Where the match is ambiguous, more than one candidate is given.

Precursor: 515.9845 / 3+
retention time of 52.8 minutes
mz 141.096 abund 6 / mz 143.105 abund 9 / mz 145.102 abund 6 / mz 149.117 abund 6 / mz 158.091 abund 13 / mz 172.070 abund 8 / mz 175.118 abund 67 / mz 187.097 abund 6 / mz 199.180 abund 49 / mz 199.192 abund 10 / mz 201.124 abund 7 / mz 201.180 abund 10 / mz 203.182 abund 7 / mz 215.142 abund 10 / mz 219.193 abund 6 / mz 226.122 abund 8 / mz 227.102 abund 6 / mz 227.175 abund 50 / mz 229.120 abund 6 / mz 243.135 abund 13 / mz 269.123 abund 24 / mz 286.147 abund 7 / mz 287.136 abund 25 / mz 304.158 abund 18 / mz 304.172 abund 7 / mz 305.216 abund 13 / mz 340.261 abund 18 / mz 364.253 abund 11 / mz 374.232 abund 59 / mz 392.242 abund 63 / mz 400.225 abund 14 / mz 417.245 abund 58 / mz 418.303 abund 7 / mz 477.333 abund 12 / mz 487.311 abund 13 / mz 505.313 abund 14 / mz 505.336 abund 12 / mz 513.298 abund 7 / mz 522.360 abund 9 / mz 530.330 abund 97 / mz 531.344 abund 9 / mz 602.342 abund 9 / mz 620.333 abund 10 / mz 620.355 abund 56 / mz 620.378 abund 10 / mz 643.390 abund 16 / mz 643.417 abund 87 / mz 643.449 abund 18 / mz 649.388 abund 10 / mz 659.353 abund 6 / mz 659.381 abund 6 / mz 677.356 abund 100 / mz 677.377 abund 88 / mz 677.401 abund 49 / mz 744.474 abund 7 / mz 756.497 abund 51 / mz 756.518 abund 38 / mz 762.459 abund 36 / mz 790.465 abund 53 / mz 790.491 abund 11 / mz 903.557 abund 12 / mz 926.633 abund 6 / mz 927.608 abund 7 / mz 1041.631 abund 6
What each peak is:
mz,ion
175.118,y1 +R
304.158,y2 +E
417.245,y3 +I
530.330,y4 +L
643.417,y5 +L
756.497,y6 +L
1041.631,y9 +DGI
392.242,b1 +[+304.2054]-S
505.336,b2 +I
620.355,b3 +D
677.377,b4 +G
790.465,b5 +I
903.557,b6 +L
158.091,y1-NH3
286.147,y2-H2O
287.136,y2-NH3
400.225,y3-NH3
513.298,y4-NH3
487.311,b2-H2O
602.342,b3-H2O
364.253,a1
477.333,a2
199.180,internal IL-CO
201.124,internal ID-CO
227.175,internal IL
229.120,internal ID
243.135,internal IE
340.261,internal ILL
Likeliest peptide: [+304.2054]-SIDGILLLIER
Confidence: 99%
Monoisotopic mass: 1544.9444 Da | Share of listed intensity explained: 62% | Protein match: Cullin family profile domain-containing protein (CUL4A, A0ABI8A9Y5) | Protein positions: 194-204 | Protein's organism: Felis catus | Order not fixed by the main ion series: none

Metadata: Species sampled: Felis catus. Conditions of this sample: time: 7 days post-infection. The enzyme used for digestion was trypsin. Spectrometer: TripleTOF 5600.